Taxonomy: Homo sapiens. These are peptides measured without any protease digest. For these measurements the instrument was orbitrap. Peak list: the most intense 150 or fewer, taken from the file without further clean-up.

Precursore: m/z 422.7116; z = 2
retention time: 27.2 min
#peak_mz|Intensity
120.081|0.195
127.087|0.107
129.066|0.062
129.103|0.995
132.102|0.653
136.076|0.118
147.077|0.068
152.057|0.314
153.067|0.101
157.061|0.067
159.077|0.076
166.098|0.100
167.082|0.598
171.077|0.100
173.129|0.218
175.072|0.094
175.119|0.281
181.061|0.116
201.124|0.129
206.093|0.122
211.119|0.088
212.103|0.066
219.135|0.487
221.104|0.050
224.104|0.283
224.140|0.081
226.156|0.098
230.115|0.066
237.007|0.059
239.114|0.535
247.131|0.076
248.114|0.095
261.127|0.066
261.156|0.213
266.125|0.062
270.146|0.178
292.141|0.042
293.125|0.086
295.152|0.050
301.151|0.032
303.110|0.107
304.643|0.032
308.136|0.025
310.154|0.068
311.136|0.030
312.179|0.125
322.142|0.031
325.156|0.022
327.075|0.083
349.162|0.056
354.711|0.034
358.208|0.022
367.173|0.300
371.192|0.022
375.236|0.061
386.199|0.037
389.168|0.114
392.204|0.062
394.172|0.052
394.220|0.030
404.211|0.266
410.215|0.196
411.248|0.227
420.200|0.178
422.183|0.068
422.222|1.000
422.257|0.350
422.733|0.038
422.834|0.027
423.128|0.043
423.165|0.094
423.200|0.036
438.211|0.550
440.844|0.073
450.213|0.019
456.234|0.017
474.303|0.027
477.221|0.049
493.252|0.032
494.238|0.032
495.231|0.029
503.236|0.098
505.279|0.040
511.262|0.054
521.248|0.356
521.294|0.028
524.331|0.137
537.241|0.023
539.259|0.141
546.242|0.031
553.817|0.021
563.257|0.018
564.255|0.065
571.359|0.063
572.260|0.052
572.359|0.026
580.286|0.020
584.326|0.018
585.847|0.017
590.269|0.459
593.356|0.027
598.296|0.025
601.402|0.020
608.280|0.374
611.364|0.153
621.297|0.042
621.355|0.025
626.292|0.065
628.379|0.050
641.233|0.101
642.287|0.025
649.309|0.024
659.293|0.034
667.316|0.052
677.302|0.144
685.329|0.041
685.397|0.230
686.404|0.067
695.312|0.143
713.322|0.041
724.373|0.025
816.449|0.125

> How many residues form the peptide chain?
Residues: 9.

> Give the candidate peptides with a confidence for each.
- HTAGATSSL, 99%

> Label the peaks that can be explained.
ion	m/z
y1	132.102
y2-H2O	201.124
a2	211.119
int(TAG-H2O)	212.103
y2	219.135
b2-H2O	221.104
int(TAG)	230.115
b2	239.114
b6-H2O^2	261.127
b3-H2O	292.141
int(TAGA)	301.151
b7-H2O^2	304.643
b3	310.154
b4-H2O	349.162
b4	367.173
a5	410.215
b5-H2O	420.200
b5	438.211
a6	511.262
b6-H2O	521.248
b6	539.259
a7	598.296
b7-H2O	608.280
b7	626.292
a8	685.329
b8-H2O	695.312
b8	713.322

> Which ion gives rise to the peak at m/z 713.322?
It is b8 at m/z 713.322: the first 8 residues (HTAGATSS), charge 1+.

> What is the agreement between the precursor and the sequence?
Theoretical m/z 422.7116; mass error 0.0 ppm.

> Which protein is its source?
Mitochondrial antiviral-signaling protein (MAVS, Q7Z434), residues 206 to 214.

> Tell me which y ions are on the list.
y1 and y2.